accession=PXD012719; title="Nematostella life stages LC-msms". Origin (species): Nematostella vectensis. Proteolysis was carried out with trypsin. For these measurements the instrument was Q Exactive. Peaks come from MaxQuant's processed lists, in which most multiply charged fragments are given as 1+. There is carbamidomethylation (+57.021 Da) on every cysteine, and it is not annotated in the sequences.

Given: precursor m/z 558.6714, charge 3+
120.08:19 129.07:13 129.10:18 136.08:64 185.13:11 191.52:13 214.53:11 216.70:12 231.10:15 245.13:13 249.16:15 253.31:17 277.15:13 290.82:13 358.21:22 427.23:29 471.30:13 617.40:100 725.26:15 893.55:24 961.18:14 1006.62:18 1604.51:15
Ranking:
1. IAAGNLQLYLPFLLK | probable, 90%
PTMs: none | Formula: C82H132N18O19 | Precursor mass error: +0.5 ppm | Bonds covered: 5 of 14 | Source protein: Cullin-associated NEDD8-dissociated protein 1 (NEMVEDRAFT_v1g128552, A7SR99) | Stretches of unproven order: I1-A2, A3-N5, L6-Q7, Y9-L10, P11-K15
Peak annotations: 617.40: y5, 893.55: y7, 1006.62: y8, 185.13: b2, 427.23: b5, 129.10: y1-H2O, 129.07: int AG, 245.13: int PF, 249.16: int LY-CO, 277.15: int LY, 358.21: int LPF, 471.30: int LPFL, 120.08: F immonium, 136.08: Y immonium